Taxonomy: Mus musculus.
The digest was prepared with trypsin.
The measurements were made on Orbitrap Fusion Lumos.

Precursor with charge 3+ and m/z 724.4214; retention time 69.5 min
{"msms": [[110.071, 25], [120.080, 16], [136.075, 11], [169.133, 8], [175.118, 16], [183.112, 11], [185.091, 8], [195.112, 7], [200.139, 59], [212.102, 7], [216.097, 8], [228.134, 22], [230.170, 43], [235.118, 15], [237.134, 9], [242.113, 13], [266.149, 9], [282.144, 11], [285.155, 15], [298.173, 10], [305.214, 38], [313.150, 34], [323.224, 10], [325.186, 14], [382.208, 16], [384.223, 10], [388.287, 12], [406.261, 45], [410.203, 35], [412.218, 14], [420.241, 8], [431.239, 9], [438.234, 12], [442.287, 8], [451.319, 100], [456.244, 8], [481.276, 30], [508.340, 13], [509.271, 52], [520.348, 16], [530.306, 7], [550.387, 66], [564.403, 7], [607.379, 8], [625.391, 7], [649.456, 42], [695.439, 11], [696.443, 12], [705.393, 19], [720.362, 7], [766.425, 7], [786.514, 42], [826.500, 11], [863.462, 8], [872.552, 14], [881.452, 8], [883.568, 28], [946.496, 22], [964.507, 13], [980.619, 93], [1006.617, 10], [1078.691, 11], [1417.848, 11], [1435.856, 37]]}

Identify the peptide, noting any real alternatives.
NLPPSGAVPVTGTPPHVVK(tmtpro)
Conf.: 0.99

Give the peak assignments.
451.32 [y(1)], 550.39 [y(2)], 649.46 [y(3)], 786.51 [y(4)], 883.57 [y(5)], 442.29 [y(5)(2+)], 980.62 [y(6)], 1435.86 [y(11)], 228.13 [b(2)], 325.19 [b(3)], 509.27 [b(5)], 1417.85 [y(11)-H2O], 200.14 [a(2)], 481.28 [a(5)], 185.09 [int(PS)], 195.11 [int(PP)], 216.10 [int(SGA)], 235.12 [int(PH)], 237.13 [int(HV)], 242.11 [int(PSG)], 282.14 [int(PPS)], 313.15 [int(PSGA)], 410.20 [int(PPSGA)], 412.22 [int(PSGAV)], 431.24 [int(PPHV)], 456.24 [int(PVTGT)], 530.31 [int(PPHVV)], 110.07 [imm(H)], 305.21 [intact tag]